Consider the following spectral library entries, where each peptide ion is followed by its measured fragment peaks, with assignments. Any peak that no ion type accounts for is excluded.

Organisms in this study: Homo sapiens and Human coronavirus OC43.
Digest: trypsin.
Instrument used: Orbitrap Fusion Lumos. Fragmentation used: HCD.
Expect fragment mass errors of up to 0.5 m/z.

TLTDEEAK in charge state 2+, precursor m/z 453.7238
129.14   0.07 y1-H2O
147.16   0.05 y1
187.26   1.00 a2
215.20   0.12 b2
218.22   0.14 y2
329.28   0.04 y3-H2O
347.28   0.05 y3
444.97   0.03 precursor-H2O²⁺
476.31   0.10 y4
591.27   0.08 y5
592.09   0.01 y5 M+1
674.29   0.03 y6-H2O
692.29   0.48 y6
693.36   0.06 y6 M+1
805.44   0.03 y7
Conf.: 0.99

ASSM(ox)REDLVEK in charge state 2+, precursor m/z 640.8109
129.14   0.74 y1-H2O
147.18   0.92 y1
159.13   0.17 b2
228.21   0.10 b3-H2O
258.19   1.00 y2-H2O
276.24   0.64 y2
488.18   0.36 y4
489.27   0.11 y4 M+1
632.12   0.43 precursor-H2O²⁺
678.24   0.12 b6
793.37   0.62 b7
906.55   0.87 b8
1005.55   0.54 b9
1006.68   0.12 b9 M+1
1106.60   0.09 a10
Conf.: 0.99

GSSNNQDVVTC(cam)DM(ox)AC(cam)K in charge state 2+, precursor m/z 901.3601
307.19   0.14 y2
378.19   0.13 y3
442.29   0.12 b5-H2O
460.16   0.14 b5
507.29   0.09 y4-H2O
525.13   0.22 y4
571.13   0.13 b6-NH3
640.23   0.13 y5
800.42   0.20 y6
884.55   0.23 b9-NH3
983.38   0.14 y8-NH3
1000.51   1.00 y8
1001.54   0.13 y8 M+1
1214.41   0.29 y10
1215.60   0.19 y10 M+1
Conf.: 0.99

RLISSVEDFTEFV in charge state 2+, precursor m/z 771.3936
265.17   0.84 y2
383.25   0.27 b3
656.46   0.41 b6
768.55   0.12 b7-NH3
785.41   0.26 b7
900.51   1.00 b8
1047.43   0.23 b9
1130.68   0.15 b10-H2O
1131.65   0.44 b10-NH3
1277.68   0.43 b11
Conf.: 0.99

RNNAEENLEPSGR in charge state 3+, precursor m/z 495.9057
129.13   0.06 a1
175.14   0.08 y1
319.21   0.07 y3
385.25   0.07 b3
399.25   0.07 y4-NH3
416.26   1.00 y4
417.25   0.17 y4 M+1
438.27   0.36 b4-H2O
456.25   0.12 b4
545.46   0.22 y5
585.29   0.21 b5
586.26   0.07 b5 M+1
658.39   0.07 y6
714.32   0.18 b6
828.42   0.31 b7
829.38   0.14 b7 M+1
941.48   0.06 b8
Conf.: 0.99

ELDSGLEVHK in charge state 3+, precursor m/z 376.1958
110.14   0.76 imm H
129.14   0.49 y1-H2O
130.11   0.52 y1-NH3
147.09   0.51 y1
284.21   1.00 y2
313.33   0.22 y5²⁺
365.21   0.09 y3-H2O
383.27   0.43 y3
385.24   0.38 y7²⁺
512.24   0.66 y4
625.34   0.19 y5
682.38   0.59 y6
769.51   0.11 y7
Conf.: 0.99